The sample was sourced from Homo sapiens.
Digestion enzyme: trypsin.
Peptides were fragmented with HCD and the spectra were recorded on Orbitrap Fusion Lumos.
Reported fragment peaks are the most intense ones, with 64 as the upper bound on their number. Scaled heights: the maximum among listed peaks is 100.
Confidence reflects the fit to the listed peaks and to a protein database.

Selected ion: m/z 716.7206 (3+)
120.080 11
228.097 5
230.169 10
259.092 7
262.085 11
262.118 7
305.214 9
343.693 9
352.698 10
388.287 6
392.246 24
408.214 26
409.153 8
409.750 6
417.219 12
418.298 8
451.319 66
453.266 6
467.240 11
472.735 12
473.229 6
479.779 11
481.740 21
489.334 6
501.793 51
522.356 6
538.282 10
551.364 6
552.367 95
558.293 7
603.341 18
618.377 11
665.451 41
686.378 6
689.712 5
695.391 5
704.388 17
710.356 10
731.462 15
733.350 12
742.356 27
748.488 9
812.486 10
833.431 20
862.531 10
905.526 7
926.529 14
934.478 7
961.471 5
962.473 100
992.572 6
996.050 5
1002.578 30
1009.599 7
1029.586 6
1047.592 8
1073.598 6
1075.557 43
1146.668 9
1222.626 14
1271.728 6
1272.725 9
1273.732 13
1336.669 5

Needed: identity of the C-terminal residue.
Lysine (K).

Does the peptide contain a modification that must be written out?
Yes. Modification(s): a TMTpro tag on the N-terminus, oxidation on M10 and a TMTpro tag on K13.

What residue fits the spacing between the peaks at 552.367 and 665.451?
The spacing comes out at 113.084. That corresponds to leucine or isoleucine (L/I), residue mass 113.084.

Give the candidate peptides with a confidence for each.
(+304.21)-SPNTEEIFNM(+15.99)LTK(+304.21) (near certain, 99%)

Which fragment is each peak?
120.080 imm(F); 259.092 internal EE; 262.085 internal NM(+15.99); 262.118 internal FN; 305.214 whole tag; 392.246 b1; 409.153 internal FNM(+15.99); 451.319 y1; 552.367 y2; 603.341 b3; 665.451 y3; 686.378 b4-H2O; 695.391 precursor-CH4SO(3+); 704.388 b4; 748.488 y4-CH4SO; 812.486 y4; 833.431 b5; 862.531 y5-CH4SO; 926.529 y5; 934.478 a6; 962.473 b6; 1009.599 y6-CH4SO; 1073.598 y6; 1075.557 b7; 1222.626 b8; 1336.669 b9

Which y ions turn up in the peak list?
y1, y2, y3, y4, y5 and y6.

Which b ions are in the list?
b1, b3, b4, b5, b6, b7, b8 and b9.

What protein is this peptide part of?
Transcription elongation factor SPT6 (SUPT6H, Q7KZ85), residues 1143 to 1155.